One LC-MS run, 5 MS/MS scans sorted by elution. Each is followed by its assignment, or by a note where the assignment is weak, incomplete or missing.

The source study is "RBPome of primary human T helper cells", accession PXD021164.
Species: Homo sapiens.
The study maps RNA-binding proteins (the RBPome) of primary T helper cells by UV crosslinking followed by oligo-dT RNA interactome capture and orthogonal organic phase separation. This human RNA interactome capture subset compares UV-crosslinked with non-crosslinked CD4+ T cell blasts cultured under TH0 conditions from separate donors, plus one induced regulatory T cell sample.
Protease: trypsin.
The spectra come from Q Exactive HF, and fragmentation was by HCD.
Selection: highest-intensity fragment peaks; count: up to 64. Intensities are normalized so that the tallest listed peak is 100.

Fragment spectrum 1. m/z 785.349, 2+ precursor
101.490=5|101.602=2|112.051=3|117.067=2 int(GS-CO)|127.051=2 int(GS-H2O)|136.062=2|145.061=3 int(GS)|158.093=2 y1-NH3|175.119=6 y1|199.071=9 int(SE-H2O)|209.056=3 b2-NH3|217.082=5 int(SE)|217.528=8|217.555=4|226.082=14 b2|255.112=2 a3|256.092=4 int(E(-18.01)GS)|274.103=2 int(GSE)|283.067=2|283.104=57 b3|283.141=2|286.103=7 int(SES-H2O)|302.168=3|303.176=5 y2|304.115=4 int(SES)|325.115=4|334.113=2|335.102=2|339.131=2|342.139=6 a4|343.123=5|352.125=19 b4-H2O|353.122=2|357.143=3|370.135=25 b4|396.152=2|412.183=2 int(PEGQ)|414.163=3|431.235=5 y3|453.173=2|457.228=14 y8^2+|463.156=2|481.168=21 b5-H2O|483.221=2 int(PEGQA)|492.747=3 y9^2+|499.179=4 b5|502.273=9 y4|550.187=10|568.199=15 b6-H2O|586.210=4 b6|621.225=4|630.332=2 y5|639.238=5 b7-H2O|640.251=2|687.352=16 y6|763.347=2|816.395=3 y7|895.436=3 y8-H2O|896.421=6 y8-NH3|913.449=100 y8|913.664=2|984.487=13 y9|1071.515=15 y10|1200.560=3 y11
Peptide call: NE(-18.01)GSESAPEGQAQQR
Est. probability: 90%
Next best: none in contention
Modifications: dehydration on E2
Chemical formula: C61H96N22O27
Monoisotopic mass: 1568.6815 Da
Explained intensity: 85%
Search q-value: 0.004
From protein: Y-box-binding protein 1 (YBX1, P67809)
Residues whose order the peaks leave open: N1-E2

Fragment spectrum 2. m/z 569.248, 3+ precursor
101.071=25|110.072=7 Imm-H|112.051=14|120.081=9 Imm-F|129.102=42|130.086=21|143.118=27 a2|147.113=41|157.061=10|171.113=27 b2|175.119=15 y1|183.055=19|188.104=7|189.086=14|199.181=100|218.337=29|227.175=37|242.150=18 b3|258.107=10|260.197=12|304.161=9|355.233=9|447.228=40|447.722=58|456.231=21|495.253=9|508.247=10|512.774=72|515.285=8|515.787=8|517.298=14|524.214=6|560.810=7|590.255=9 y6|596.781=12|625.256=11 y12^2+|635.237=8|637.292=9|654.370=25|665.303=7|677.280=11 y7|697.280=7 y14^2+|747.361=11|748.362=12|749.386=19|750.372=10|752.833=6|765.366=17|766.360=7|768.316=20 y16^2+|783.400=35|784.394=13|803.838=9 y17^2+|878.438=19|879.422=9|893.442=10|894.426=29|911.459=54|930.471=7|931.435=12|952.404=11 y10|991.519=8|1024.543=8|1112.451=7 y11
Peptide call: VAAASGHC(+57.02)GAFSGSD(-18.01)SSR
Est. probability: 50%
Next best: VAAASGHC(+57.02)GAFSGS(-18.01)DSSR (10%); VAAASGHC(+57.02)GAFSGSDSS(-18.01)R (10%); VAAASGHC(+57.02)GAFSGSDS(-18.01)SR (10%); none of these (20%)
The doubt is over which residue is modified.
From protein: Constitutive coactivator of PPAR-gamma-like protein 1 (FAM120A, Q9NZB2)

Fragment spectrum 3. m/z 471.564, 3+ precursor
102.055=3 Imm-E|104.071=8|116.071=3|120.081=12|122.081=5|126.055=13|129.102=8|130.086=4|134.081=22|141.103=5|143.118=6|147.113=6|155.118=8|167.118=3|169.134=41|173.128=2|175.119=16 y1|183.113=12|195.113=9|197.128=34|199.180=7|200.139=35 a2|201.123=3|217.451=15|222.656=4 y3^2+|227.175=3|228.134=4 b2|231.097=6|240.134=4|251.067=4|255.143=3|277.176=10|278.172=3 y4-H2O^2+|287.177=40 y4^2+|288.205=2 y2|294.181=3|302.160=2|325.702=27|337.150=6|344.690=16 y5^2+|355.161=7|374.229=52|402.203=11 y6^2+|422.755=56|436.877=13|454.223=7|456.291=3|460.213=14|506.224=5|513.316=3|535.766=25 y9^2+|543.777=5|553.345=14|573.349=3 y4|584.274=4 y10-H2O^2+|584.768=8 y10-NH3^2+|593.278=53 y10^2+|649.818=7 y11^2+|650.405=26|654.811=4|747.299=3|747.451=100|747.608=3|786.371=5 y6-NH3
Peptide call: NLDD(-18.01)GIDDERLR
Est. probability: 85%
Next best: none of these (15%)
Modifications: dehydration on D4
Chemical formula: C57H93N19O23
Monoisotopic mass: 1411.6692 Da
Explained intensity: 28%
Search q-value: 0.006
Residues whose order the peaks leave open: D4-I6

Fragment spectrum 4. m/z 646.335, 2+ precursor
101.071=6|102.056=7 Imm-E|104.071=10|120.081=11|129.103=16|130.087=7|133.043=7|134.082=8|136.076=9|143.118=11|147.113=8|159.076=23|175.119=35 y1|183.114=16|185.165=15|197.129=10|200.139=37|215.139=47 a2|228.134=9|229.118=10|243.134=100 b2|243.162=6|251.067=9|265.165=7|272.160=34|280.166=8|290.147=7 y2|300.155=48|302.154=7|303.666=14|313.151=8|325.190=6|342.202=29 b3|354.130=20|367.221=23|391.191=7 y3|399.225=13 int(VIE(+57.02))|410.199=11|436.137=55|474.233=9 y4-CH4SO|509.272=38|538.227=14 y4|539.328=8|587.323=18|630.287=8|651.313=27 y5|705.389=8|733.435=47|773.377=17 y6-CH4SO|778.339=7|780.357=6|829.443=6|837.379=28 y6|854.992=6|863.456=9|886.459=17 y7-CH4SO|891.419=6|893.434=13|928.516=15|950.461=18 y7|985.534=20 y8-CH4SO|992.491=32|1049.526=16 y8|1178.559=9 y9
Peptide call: IEVIE(+57.02)IM(+15.99)TDR
Est. probability: 35%
Next best: none of these (65%)

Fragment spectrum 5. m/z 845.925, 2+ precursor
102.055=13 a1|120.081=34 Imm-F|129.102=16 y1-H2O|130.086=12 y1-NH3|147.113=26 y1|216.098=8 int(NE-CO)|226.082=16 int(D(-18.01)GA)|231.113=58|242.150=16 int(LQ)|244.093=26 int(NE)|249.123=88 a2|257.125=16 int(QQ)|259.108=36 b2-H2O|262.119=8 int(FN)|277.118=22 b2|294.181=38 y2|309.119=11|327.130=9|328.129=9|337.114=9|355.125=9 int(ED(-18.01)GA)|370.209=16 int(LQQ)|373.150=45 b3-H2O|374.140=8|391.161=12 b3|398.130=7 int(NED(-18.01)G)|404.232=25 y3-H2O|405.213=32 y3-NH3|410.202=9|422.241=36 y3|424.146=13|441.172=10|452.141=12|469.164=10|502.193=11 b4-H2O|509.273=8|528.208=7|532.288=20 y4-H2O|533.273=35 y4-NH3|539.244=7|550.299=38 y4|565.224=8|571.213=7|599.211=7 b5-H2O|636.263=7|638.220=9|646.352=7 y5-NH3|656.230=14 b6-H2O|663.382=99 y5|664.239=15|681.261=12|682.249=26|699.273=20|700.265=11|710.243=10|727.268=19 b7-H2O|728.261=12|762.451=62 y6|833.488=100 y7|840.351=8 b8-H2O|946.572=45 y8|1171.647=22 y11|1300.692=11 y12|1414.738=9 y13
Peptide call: EFNED(-18.01)GALAVLQQFK
Est. probability: 90%
Next best: none in contention
Modifications: dehydration on D5
Chemical formula: C77H115N19O24
Monoisotopic mass: 1689.8362 Da
Explained intensity: 77%
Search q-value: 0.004
From protein: Heterogeneous nuclear ribonucleoprotein Q (SYNCRIP, O60506)
Residues whose order the peaks leave open: E1-F2, D5-A7